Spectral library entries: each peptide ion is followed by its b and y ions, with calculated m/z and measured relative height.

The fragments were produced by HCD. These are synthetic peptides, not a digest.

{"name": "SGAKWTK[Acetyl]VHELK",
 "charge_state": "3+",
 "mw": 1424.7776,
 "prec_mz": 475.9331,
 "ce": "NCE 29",
 "mz_array": [1082.5994, 900.4938, 896.5200, 801.4254, 795.4723, 669.8801, 641.3693, 640.3433, 631.3198, 625.3668, 605.8508, 583.8013, 541.8033, 530.2722, 526.2984, 519.2800, 448.7636, 401.2163, 398.2398, 389.2395, 344.1928, 313.1870, 263.6528, 260.1969, 216.0979, 147.1128, 145.0608],
 "intensity_array": [21, 22, 25, 25, 27, 52, 37, 33, 21, 52, 47, 100, 51, 22, 75, 56, 18, 11, 8, 22, 14, 14, 35, 57, 10, 48, 41],
 "annotation": ["y8", "b8", "y7", "b7", "y6", "y11(2+)", "y10(2+)", "b11(2+)", "b6", "y5", "y9(2+)", "b10(2+)", "y8(2+)", "b5", "y4", "b9(2+)", "y7(2+)", "b7(2+)", "y6(2+)", "y3", "b4", "y5(2+)", "y4(2+)", "y2", "b3", "y1", "b2"]}

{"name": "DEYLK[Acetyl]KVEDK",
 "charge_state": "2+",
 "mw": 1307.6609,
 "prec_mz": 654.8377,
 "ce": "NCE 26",
 "mz_array": [1162.5626, 1064.5986, 1047.5356, 918.4931, 901.5353, 819.4247, 788.4512, 691.3297, 618.3457, 597.3243, 532.8030, 521.2242, 490.2508, 451.2713, 408.1401, 394.7292, 391.1823, 262.1397, 245.0768, 147.1128],
 "intensity_array": [27, 25, 25, 23, 35, 1, 51, 15, 35, 43, 100, 13, 19, 9, 44, 3, 19, 40, 43, 26],
 "annotation": ["b9", "y8", "b8", "b7", "y7", "b6", "y6", "b5", "y5", "y9(2+)", "y8(2+)", "b4", "y4", "y7(2+)", "b3", "y6(2+)", "y3", "y2", "b2", "y1"]}

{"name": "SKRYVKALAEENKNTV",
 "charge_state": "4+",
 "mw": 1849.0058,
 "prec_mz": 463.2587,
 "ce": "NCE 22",
 "mz_array": [759.4254, 704.3574, 695.3779, 638.3564, 578.3162, 575.3148, 573.8351, 544.6337, 509.3138, 506.6193, 473.7953, 463.9210, 461.2718, 425.9067, 417.2532, 382.8925, 381.7347, 352.6823, 339.8783, 288.1610, 219.1339, 118.0863],
 "intensity_array": [12, 7, 6, 12, 100, 19, 33, 11, 16, 6, 8, 5, 8, 23, 2, 20, 3, 2, 5, 2, 6, 16],
 "annotation": ["b13(2+)", "y6", "b12(2+)", "b11(2+)", "b15(3+)", "y5", "b10(2+)", "b14(3+)", "b9(2+)", "b13(3+)", "b8(2+)", "b12(3+)", "y4", "b11(3+)", "b7(2+)", "b10(3+)", "b6(2+)", "y6(2+)", "b9(3+)", "y5(2+)", "y2", "y1"]}

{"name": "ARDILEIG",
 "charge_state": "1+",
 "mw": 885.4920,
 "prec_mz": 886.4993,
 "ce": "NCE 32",
 "mz_array": [811.4672, 698.3832, 569.3406, 456.2565, 343.1725, 228.1455, 189.1234],
 "intensity_array": [29, 100, 14, 11, 42, 17, 4],
 "annotation": ["b7", "b6", "b5", "b4", "b3", "b2", "y2"]}